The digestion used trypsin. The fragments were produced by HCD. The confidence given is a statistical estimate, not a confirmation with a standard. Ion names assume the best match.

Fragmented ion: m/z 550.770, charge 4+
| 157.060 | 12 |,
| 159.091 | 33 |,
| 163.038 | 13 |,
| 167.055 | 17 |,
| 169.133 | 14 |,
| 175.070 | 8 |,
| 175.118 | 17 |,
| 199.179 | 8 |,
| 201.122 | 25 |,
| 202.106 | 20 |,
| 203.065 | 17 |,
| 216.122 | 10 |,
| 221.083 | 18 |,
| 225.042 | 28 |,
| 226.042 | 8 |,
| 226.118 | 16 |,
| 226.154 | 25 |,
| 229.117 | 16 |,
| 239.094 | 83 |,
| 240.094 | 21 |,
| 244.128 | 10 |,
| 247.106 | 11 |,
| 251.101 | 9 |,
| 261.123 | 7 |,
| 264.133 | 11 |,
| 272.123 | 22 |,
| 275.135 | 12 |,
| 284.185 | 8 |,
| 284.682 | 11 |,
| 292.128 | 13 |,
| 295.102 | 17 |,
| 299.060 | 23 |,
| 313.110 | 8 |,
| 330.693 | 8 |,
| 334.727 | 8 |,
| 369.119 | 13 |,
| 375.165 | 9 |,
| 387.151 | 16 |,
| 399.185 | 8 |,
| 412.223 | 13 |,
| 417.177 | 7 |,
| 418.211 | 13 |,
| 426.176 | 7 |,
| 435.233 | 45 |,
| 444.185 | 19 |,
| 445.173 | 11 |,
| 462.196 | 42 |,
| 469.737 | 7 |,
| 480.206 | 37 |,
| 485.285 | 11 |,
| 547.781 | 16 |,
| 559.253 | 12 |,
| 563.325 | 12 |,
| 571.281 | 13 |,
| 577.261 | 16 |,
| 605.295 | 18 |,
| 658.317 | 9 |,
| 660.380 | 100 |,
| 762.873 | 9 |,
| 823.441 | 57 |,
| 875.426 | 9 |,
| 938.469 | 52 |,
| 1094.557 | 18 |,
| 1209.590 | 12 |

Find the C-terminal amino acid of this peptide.
That is arginine (R).

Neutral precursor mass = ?
(m/z − 1.00728) × 4 = 2199.051 Da.

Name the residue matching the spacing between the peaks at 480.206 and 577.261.
Measured gap 97.055 versus residue mass 97.053: a match to proline (P).

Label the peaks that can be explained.
y5 660.38, y6 823.44, y7 938.47, y3 435.23, b4-H2O 462.20, b4 480.21, int. DL-CO 201.12, int. PK 226.15, int. DGV 272.12, y9 1094.56, y10^2 605.30, int. SD 203.07, y1 175.12, y9^2 547.78, int. DL 229.12, int. DGVD 387.15, b5 577.26, b2 292.13, y6^2 412.22, y10 1209.59, b5-H2O 559.25, y4 563.33, a2 264.13, b3-H2O 375.17, y13^2 762.87, b6-H2O 658.32, y5^2 330.69, int. SD-CO 175.07, int. PVSD 399.19, y7^2 469.74, int. YP 261.12

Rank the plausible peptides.
QYTSPVSDLDGVDYPKPYR
How sure: confident, 99%

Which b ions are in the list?
b2, b4 and b5.

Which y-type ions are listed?
y1, y3, y4, y5, y6, y7, y9, y10 and y13.

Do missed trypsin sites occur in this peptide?
No, none.

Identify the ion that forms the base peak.
The peak at m/z 660.380 comes from y5, that is, the last 5 residues (PKPYR), charge 1+.